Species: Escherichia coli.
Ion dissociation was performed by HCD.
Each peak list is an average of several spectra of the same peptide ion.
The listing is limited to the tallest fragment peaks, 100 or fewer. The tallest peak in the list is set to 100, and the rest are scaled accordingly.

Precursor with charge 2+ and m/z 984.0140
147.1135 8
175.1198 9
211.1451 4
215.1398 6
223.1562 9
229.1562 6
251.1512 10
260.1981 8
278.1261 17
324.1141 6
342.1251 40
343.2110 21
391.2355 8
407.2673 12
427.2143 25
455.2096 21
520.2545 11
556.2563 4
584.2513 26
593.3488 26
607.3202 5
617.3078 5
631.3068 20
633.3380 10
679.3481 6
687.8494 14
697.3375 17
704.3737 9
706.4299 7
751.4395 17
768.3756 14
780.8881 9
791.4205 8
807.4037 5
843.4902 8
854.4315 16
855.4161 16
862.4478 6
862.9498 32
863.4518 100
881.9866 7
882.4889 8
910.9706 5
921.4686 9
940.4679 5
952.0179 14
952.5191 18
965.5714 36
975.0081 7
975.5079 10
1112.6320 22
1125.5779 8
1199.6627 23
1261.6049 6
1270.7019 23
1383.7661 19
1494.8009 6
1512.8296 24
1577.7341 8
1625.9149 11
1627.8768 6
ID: M[Oxidation]GHIELASPTAHIWFLK, probability 99%
Modified residues: oxidation on M1
Theoretical neutral mass: 1966.0135 Da
Share of listed intensity explained: 60%
Cleavages seen: 13 of 16
Organism: Escherichia coli
Residues whose order the peaks leave open: M1-G2, P9-A11
Assigned peaks: 147.1135 [y1], 260.1981 [y2], 407.2673 [y3], 593.3488 [y4], 706.4299 [y5], 843.4902 [y6], 1112.6320 [y9], 1199.6627 [y10], 1270.7019 [y11], 1512.8296 [y13], 1625.9149 [y14], 881.9866 [y15 2+], 342.1251 [b3], 455.2096 [b4], 584.2513 [b5], 697.3375 [b6], 768.3756 [b7], 1261.6049 [b12], 631.3068 [b12 2+], 687.8494 [b13 2+], 780.8881 [b14 2+], 854.4315 [b15 2+], 910.9706 [b16 2+], 278.1261 [b3-CH4SO], 324.1141 [b3-H2O], 520.2545 [b5-CH4SO], 633.3380 [b6-CH4SO], 704.3737 [b7-CH4SO], 427.2143 [a4], 556.2563 [a5], 952.0179 [prec-CH4SO 2+], 975.0081 [prec-H2O 2+], 975.5079 [prec-NH3 2+], 223.1562 [internal-HI-CO], 251.1512 [internal-HI], 882.4889 [y15 2+ iso1], 952.5191 [prec-CH4SO 2+ iso1]